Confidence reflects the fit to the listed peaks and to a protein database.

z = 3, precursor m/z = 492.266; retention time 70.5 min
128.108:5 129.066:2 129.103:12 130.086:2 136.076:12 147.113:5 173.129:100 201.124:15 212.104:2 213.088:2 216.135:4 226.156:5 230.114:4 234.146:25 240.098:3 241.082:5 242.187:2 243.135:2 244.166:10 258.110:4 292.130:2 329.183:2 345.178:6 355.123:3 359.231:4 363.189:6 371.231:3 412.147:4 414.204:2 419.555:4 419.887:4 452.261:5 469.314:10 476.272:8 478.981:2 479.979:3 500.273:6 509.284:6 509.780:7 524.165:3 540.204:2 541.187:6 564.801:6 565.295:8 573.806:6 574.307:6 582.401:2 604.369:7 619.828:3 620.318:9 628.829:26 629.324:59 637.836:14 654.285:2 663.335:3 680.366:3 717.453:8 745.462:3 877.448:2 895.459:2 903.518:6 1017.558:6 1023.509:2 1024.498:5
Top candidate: SIQENGELKIESK
Assignment confidence: 99%
Not ruled out: nothing close
PTMs: none
Chemical formula: C62H107N17O24
Calculated monoisotopic mass: 1473.7675 Da
Intensity explained: 73%
Cleavages seen: 10 of 12
From protein: UDP-glucuronic acid decarboxylase 1 (UXS1, Q8NBZ7)
Protein positions: 42-54
Taxon: Homo sapiens
Observed mass: 1473.776 Da
Order not shown by the fragments: S1-I2, G6-E7
Peak identities:
- 129.10: y1-H2O+
- 130.09: y1-NH3+
- 147.11: y1+
- 173.13: a2+
- 201.12: b2+
- 216.14: y2-H2O+
- 230.11: int(QE-CO)
- 234.15: y2+
- 240.10: int(QE-H2O)
- 242.19: int(LK)
- 243.14: int(EL)
- 258.11: int(QE)
- 329.18: b3+
- 345.18: y3-H2O+
- 359.23: y6++
- 363.19: y3+
- 371.23: int(ELK)
- 452.26: y8++
- 476.27: y4+
- 509.28: y9++
- 564.80: y10-H2O++
- 565.30: y10-NH3++
- 573.81: y10++
- 574.31: y10++ isotope
- 604.37: y5+
- 628.83: y11-H2O++
- 629.32: y11-NH3++
- 637.84: y11++
- 717.45: y6+
- 903.52: y8+
- 1017.56: y9+

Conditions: The sample is from Homo sapiens. Protease: trypsin. Fragmentation by HCD.